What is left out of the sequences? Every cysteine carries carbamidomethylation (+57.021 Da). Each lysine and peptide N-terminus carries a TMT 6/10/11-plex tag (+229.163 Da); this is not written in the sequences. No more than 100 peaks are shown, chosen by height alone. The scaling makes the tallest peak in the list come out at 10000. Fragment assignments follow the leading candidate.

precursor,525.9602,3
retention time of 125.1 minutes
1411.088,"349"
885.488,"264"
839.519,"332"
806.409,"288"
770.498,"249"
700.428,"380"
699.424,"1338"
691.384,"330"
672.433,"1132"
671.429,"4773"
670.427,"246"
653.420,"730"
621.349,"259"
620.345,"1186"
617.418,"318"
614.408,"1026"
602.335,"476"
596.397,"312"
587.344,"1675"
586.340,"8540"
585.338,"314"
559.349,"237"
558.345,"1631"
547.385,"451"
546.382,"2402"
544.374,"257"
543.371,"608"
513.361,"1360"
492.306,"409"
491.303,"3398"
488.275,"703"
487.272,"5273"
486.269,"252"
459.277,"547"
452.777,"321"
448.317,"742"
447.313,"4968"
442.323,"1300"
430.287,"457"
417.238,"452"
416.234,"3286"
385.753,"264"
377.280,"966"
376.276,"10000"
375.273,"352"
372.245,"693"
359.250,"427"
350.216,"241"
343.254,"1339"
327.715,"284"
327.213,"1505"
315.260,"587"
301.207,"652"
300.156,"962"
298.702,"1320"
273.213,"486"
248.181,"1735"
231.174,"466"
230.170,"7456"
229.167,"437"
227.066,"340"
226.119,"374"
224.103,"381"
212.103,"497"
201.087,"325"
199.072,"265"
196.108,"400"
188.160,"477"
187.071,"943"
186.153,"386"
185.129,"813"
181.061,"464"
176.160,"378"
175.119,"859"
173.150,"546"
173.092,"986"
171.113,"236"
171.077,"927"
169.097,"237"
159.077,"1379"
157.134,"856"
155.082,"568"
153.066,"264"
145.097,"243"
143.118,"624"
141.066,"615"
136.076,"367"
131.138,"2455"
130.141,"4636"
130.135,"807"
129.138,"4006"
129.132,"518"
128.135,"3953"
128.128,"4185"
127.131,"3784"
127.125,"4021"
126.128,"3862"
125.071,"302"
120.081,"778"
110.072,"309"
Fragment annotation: 376.276 y1, 491.303 y2, 620.345 y3, 691.384 y4, 806.409 y5, 301.207 b1, 416.234 b2, 487.272 b3, 586.340 b4, 699.424 b5, 885.488 b7, 359.250 y1-17, 602.335 y3-18, 273.213 a1, 459.277 a3, 558.345 a4, 671.429 a5, 300.156 internal LAD, 230.170 intact tag, 126.128 reporter, 127.125 reporter, 127.131 reporter, 128.128 reporter, 128.135 reporter, 129.132 reporter, 129.138 reporter, 130.135 reporter, 130.141 reporter, 131.138 reporter, 231.174 intact tag iso1, 377.280 y1 iso1, 417.238 b2 iso1, 488.275 b3 iso1, 492.306 y2 iso1, 559.349 a4 iso1, 587.344 b4 iso1, 621.349 y3 iso1, 672.433 a5 iso1, 700.428 b5 iso1
Match: ADAVLADAEDK 0.99
Monoisotopic mass: 1574.8557 Da; Source protein: Uncharacterized protein (EMIHUDRAFT_464972, R1BPC9); Residues: 86-96

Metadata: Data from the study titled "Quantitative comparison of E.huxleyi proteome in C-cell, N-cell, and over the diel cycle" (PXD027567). This one is from Emiliania huxleyi. Proteins were cut into peptides with trypsin. How were the spectra acquired? On Q Exactive HF, using HCD.